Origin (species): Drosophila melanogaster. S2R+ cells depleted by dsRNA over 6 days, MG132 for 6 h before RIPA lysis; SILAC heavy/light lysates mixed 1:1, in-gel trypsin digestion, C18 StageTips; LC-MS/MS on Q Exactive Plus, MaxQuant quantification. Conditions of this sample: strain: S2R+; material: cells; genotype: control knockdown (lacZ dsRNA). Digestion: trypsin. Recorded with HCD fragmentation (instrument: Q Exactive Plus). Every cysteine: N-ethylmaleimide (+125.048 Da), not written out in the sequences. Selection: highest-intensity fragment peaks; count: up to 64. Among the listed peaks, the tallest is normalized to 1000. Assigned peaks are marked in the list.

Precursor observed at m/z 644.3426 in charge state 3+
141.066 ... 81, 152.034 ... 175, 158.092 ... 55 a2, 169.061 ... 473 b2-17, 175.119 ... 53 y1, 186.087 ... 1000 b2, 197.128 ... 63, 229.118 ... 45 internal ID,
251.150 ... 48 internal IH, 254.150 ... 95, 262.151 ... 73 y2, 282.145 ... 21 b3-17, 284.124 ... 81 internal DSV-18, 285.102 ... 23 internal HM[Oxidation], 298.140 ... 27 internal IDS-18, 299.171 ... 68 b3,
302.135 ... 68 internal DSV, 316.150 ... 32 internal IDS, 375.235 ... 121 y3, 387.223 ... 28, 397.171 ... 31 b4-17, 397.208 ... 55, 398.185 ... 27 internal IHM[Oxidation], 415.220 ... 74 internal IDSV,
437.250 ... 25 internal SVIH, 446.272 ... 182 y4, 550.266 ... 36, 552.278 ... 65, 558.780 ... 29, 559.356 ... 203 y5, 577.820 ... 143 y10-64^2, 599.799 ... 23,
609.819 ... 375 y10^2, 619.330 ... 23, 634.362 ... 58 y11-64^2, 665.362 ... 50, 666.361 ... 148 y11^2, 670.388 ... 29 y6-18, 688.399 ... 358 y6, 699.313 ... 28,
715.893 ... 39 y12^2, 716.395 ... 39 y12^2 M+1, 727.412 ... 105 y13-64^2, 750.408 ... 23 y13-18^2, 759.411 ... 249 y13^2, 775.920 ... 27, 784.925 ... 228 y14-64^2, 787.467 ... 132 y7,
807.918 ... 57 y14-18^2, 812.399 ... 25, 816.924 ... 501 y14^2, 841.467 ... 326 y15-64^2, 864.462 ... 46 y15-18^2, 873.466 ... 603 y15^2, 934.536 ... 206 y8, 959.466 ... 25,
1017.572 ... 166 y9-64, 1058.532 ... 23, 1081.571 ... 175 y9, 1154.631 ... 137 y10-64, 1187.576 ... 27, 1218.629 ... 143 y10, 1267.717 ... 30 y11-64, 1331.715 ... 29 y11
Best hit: GQIDSVIHM[Oxidation]FVELALSR [0.99]
Chemical formula: C85H139N23O26S; Mass error: +4.0 ppm; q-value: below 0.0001; Protein match: GH01576p (msk, Q86NK4); Residues: 750-766; Species: Drosophila melanogaster; Precursor neutral mass: 1930.006 Da; Residues whose order the peaks leave open: G1-Q2